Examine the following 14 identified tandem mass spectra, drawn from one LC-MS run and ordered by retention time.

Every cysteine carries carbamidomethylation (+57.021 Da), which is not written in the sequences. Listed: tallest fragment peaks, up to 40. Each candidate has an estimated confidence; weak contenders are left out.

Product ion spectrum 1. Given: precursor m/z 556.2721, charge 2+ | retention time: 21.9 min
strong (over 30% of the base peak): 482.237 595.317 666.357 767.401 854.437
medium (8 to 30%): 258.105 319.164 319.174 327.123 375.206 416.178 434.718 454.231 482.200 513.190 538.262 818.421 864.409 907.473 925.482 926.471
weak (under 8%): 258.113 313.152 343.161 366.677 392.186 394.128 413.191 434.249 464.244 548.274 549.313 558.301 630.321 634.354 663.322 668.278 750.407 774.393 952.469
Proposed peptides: {"DAASTAIYGSR": "good", "DAASTALYGSR": "speculative"}
PTMs: none
Mass error: -0.8 ppm
Ions assigned for the first candidate:
mz,ion
258.105,b3
319.174,y3
375.206,y7-H2O^2+
454.231,y9-H2O^2+
482.237,y4
595.317,y5
630.321,b7
666.357,y6
767.401,y7
854.437,y8
907.473,y9-H2O
925.482,y9

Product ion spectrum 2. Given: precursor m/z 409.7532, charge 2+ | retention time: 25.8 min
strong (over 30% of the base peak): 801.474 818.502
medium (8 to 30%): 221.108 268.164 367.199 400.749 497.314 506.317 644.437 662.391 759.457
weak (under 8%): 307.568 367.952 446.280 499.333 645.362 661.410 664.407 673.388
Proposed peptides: {"RGVAIFR": "good"}
PTMs: none
Mass error: -0.5 ppm
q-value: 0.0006
Taxon: Flavobacterium johnsoniae
Ions assigned:
mz,ion
400.749,parent-H2O^2+
497.314,b5
506.317,y4
645.362,y6-NH3
662.391,y6
818.502,parent

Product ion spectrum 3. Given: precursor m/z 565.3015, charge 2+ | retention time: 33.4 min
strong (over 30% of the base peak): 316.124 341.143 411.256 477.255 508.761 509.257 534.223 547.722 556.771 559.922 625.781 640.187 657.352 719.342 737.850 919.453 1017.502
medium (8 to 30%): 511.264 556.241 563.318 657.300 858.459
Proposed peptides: {"IPTVPM[+15.9949]AQEK": "good"}
PTMs: oxidation on M6
Mass error: +3.1 ppm
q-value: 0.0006
Taxon: Flavobacterium johnsoniae
Ions assigned:
mz,ion
411.256,b4
508.761,y9^2+
719.342,y6
919.453,y8

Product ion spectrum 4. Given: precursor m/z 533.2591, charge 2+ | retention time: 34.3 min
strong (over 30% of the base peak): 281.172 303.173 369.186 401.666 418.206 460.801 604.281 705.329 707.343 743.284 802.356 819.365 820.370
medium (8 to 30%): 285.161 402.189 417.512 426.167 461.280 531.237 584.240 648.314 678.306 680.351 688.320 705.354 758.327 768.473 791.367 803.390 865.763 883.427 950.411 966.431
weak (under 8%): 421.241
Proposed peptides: {"VFNTWDQR": "firm"}
PTMs: none
Mass error: -0.3 ppm
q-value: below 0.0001
Taxon: Flavobacterium johnsoniae
Ions assigned:
mz,ion
303.173,y2
418.206,y3
604.281,y4
648.314,b5
705.329,y5
802.356,y6-NH3
819.365,y6
820.370,y6 13C
966.431,y7

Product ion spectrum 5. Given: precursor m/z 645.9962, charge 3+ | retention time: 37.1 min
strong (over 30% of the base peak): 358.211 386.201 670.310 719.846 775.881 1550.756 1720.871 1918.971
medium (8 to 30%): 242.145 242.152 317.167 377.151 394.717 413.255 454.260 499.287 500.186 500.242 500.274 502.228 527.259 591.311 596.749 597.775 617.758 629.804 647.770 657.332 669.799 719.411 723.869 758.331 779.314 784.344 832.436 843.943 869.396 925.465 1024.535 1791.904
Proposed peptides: {"SGAGIIVFNDKNGYHSEK": "good"}
PTMs: none
Mass error: +9.4 ppm
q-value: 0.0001
Ions assigned:
mz,ion
386.201,b5
499.287,b6
500.242,y4
669.799,y11^2+
775.881,y13^2+
832.436,y14^2+
1550.756,y13
1720.871,y15
1791.904,y16

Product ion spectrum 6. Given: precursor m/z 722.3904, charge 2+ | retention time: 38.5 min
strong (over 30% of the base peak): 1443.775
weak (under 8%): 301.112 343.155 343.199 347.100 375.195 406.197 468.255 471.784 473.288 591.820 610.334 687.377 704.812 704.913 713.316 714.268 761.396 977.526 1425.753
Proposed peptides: {"MLGAEVRPALSGSR": "good"}
PTMs: none
Mass error: -0.1 ppm
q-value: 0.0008
Taxon: Flavobacterium johnsoniae
Ions assigned:
mz,ion
406.197,y4
471.784,y9^2+
591.820,b12^2+
687.377,y7
1443.775,parent

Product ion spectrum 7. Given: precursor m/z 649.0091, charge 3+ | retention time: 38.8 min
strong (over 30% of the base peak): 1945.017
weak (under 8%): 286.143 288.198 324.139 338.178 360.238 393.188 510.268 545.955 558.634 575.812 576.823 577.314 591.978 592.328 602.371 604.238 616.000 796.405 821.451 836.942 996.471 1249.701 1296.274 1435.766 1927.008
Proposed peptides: {"TATHVGEVSNKGYEIALR": "good"}
PTMs: none
Mass error: -0.5 ppm
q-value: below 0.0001
Taxon: Flavobacterium johnsoniae
Ions assigned:
mz,ion
288.198,y2
393.188,b4-H2O
510.268,b5
575.812,y10^2+
821.451,y7
996.471,b10
1249.701,y11
1435.766,y13
1945.017,parent

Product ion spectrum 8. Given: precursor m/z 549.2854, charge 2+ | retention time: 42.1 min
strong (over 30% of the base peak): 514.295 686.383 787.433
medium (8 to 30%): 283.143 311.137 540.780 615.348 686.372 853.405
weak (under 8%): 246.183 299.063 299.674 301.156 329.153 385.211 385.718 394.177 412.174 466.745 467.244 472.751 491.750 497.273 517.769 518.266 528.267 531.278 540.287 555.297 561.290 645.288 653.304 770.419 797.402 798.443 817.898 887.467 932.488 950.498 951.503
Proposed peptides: {"FYTATPEIR": "firm"}
PTMs: none
Mass error: +0.9 ppm
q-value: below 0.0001
Taxon: Flavobacterium johnsoniae
Ions assigned:
mz,ion
283.143,a2
311.137,b2
385.211,y7-H2O^2+
394.177,b3-H2O
466.745,y8-H2O^2+
467.244,y8-NH3^2+
497.273,y4-NH3
514.295,y4
540.287,parent-H2O^2+
540.780,parent-NH3^2+
615.348,y5
686.383,y6
787.433,y7
932.488,y8-H2O
950.498,y8
951.503,y8 13C

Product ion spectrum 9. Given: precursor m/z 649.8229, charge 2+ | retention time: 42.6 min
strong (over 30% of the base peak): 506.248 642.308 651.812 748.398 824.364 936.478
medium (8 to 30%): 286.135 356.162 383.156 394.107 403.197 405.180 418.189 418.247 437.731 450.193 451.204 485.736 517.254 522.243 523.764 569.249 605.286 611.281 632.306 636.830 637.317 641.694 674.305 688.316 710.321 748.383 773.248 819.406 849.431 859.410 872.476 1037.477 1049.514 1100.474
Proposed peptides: {"FSQSTTSNLWK": "good"}
PTMs: none
Mass error: +0.8 ppm
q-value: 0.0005
Taxon: Flavobacterium johnsoniae
Ions assigned:
mz,ion
450.193,b4
523.764,y9-H2O^2+
748.398,y6
849.431,y7
936.478,y8

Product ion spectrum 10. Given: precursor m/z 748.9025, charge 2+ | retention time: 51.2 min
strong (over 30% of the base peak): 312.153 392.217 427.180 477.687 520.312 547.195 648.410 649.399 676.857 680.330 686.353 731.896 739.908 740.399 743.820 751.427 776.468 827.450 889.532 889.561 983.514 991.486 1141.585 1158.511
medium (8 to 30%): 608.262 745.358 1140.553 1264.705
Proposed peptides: {"ESLDYIQKYPLK": "good"}
PTMs: none
Mass error: -1.2 ppm
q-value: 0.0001
Ions assigned:
mz,ion
312.153,b3-H2O
427.180,b4-H2O
520.312,y4
608.262,b5
648.410,y5
739.908,parent-H2O^2+
740.399,parent-NH3^2+
776.468,y6
889.561,y7
1140.553,b9

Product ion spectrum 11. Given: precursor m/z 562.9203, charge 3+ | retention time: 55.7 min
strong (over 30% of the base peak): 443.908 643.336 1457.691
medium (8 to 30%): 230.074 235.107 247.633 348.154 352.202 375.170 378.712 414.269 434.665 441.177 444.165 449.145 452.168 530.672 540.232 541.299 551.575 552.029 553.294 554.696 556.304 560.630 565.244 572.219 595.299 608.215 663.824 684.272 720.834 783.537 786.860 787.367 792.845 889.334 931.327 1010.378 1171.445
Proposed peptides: {"NDMNHDGFLDNPLGK": "good"}
PTMs: none
Mass error: -4.6 ppm
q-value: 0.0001
Taxon: Flavobacterium johnsoniae
Ions assigned:
mz,ion
230.074,b2
378.712,y7^2+
414.269,y4
643.336,y6
663.824,y12^2+
720.834,y13-NH3^2+
786.860,y14^2+
787.367,y14^2+ 13C
931.327,b8
1457.691,y13

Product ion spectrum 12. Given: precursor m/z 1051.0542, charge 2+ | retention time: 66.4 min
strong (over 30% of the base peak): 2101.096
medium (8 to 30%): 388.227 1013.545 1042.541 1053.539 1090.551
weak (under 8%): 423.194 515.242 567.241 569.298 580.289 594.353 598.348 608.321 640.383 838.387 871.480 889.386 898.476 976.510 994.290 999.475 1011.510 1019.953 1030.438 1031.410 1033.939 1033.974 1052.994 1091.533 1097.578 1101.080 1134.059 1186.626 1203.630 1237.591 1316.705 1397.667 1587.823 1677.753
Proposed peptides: {"GNIETVNGLINTETGTVNVR": "good"}
PTMs: none
Mass error: +6.1 ppm
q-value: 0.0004
Taxon: Flavobacterium johnsoniae
Ions assigned:
mz,ion
388.227,y3
515.242,b5
898.476,b9
976.510,y9
1013.545,y19-H2O^2+
1042.541,parent-NH3^2+
1090.551,y10
1186.626,y11-NH3
1203.630,y11
1316.705,y12
2101.096,parent

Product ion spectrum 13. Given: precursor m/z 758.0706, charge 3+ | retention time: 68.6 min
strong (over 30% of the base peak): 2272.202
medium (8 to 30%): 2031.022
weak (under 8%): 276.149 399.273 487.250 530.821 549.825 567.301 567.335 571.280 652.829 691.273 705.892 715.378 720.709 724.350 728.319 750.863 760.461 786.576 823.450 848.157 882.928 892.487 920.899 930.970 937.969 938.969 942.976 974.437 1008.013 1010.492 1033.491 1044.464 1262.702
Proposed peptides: {"IKGVLDISGIHEFNYVPNEK": "good"}
PTMs: none
Mass error: +0.0 ppm
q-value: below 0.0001
Taxon: Flavobacterium johnsoniae
Ions assigned:
mz,ion
487.250,y4
567.335,b11^2+
937.969,y16^2+
1010.492,y8
1262.702,b12
2031.022,y18
2272.202,parent

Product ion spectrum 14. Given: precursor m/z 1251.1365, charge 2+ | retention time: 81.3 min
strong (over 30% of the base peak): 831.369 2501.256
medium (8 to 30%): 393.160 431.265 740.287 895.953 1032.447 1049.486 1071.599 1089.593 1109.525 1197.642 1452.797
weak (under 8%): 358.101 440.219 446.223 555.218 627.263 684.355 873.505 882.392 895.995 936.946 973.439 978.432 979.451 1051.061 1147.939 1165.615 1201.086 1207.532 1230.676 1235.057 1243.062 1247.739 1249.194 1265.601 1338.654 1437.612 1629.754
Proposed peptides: {"NNYYYIFAPAGGVPTGWQTILR": "good"}
PTMs: none
Mass error: +1.8 ppm
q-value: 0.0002
Taxon: Flavobacterium johnsoniae
Ions assigned:
mz,ion
440.219,int YYI
555.218,b4
831.369,b6
873.505,y7
978.432,b7
1032.447,b8-NH3
1049.486,b8
1071.599,y9
1452.797,y14
2501.256,parent

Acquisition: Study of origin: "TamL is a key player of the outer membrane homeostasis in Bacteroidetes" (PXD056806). The specimen is from Flavobacterium johnsoniae. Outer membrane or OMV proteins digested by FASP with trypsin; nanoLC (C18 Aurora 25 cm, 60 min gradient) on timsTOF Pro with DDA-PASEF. Sample details: medium: CYE medium. Proteins were subjected to digestion with trypsin. Acquisition was done on timsTOF Pro.